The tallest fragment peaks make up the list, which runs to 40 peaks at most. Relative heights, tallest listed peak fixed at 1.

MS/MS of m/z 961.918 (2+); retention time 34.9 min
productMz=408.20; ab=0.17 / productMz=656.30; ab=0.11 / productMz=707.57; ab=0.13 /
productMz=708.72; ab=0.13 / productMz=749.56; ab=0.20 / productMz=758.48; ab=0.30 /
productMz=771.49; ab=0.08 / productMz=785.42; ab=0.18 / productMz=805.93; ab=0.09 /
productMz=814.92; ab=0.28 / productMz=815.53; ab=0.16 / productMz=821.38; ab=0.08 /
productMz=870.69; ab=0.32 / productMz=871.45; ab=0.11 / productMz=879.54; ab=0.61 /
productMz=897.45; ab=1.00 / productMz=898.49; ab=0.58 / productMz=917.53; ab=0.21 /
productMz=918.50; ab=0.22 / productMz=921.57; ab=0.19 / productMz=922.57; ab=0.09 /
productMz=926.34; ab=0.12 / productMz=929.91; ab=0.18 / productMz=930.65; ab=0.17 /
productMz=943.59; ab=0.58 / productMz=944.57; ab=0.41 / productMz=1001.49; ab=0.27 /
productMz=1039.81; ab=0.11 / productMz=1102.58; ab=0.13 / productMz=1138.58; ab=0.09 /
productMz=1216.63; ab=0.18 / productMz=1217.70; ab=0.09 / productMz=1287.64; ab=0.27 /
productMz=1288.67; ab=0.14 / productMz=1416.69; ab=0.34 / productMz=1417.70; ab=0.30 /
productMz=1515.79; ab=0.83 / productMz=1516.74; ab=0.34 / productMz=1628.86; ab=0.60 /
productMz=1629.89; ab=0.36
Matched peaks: 408.20 [y3] | 707.57 [y6] | 821.38 [y7] | 1138.58 [y10] | 656.30 [b6] | 785.42 [b7] | 1001.49 [b9] | 1102.58 [b10] | 1216.63 [b11] | 1287.64 [b12] | 1416.69 [b13] | 1515.79 [b14] | 758.48 [b14(2+)] | 1628.86 [b15] | 814.92 [b15(2+)] | 879.54 [b16(2+)] | 1217.70 [b11 M+1] | 1288.67 [b12 M+1] | 1417.70 [b13 M+1] | 1516.74 [b14 M+1] | 1629.89 [b15 M+1]
ID: TPGREDESETNAEVIEM[Oxidation] (99%)
Modifications: oxidation on M17
Calculated mass: 1921.8211 Da
Share of listed intensity explained: 54%
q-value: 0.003
Measured neutral mass: 1921.821 Da

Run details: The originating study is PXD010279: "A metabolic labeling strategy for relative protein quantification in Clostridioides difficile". The sample material stems from Clostridioides difficile 630. Experimental condition: strain: 630Δerm; material: cells; extract: cytosolic protein fraction; medium: brain heart infusion (BHI) complex medium; time: late exponential phase; internal standard: 15N-labelled cells grown on 15N-CDCM. The peptides result from digestion with trypsin. Fragmentation was carried out by CID, with LTQ Orbitrap Velos as the instrument. MS2 resolution: low (0.5 m/z tolerance).